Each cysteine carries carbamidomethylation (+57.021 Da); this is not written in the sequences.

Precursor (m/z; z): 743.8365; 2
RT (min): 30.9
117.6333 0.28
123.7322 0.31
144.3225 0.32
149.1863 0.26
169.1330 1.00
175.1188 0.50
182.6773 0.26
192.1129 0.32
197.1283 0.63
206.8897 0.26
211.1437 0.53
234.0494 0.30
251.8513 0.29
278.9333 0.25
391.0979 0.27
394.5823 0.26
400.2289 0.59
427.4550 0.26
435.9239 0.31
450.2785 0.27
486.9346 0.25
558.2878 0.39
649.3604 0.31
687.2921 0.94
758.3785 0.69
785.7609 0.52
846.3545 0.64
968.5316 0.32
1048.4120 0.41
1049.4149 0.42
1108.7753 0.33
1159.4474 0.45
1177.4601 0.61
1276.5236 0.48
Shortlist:
1. IPVESDTDDDGAPR (confidence 0.99)
PTMs: none; Elemental formula: C60H95N17O27; Error: +0.1 ppm; Matched intensity: 39%; Backbone bonds with an ion: 7 of 13; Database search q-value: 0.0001; From protein: 60S ribosomal export protein NMD3 (NMD3, A0A671UWE6); Order taken from the database: S5-D6, T7-D10, G11-P13
Annotated peaks: {"y1": 175.1188, "b2": 211.1437, "y4": 400.2289, "y13++": 687.2921, "y8": 846.3545, "y10": 1048.4120, "y10 isotope": 1049.4149, "y11-H2O": 1159.4474, "y11": 1177.4601, "y12": 1276.5236}

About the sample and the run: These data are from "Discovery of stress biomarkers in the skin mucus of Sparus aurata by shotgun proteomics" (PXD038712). The sample was sourced from Sparus aurata. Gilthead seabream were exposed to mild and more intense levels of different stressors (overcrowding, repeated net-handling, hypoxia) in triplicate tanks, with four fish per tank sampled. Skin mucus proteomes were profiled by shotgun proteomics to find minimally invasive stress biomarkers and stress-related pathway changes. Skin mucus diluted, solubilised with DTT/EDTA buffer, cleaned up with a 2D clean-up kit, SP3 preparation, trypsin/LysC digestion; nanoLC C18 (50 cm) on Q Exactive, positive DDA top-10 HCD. Proteins were proteolysed with trypsin. The measurements were made on Q Exactive.